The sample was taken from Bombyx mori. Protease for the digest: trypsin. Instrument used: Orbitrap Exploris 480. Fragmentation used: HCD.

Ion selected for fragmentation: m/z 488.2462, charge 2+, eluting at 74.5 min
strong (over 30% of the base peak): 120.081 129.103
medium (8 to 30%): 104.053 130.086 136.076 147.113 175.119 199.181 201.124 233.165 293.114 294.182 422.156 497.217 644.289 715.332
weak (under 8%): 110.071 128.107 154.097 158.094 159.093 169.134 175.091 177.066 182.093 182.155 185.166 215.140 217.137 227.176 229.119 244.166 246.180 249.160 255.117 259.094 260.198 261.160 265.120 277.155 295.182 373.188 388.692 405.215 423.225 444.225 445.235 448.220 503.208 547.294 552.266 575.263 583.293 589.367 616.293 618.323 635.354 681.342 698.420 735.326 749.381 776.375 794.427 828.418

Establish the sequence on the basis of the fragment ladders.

The neutral mass of the precursor (m/z 488.2462, 2+) is 974.478 Da.

y series, read from the C-terminus, beginning at water plus a proton (19.018):
y1 147.113: +128.095 = K
y2 294.182: +147.069 = F
y3 423.225: +129.043 = E
y4 552.266: +129.041 = E
y5 715.332: +163.066 = Y
y6 828.418: +113.086 = L/I
Mass difference, last y ion to MH+: 147.07 = F

The matching peptide is FLYEEFK; 974.475 Da is its calculated mass. Caveat: nothing in these steps tells L from I.

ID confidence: confident, 99%
What each peak is:
120.081: imm(F)
129.103: y1-H2O
130.086: y1-NH3
136.076: imm(Y)
147.113: y1
233.165: a2
259.094: int(EE)
261.160: b2
265.120: int(YE-CO)
277.155: y2-NH3
293.114: int(YE)
294.182: y2
405.215: y3-H2O
422.156: int(YEE)
423.225: y3
552.266: y4
715.332: y5
828.418: y6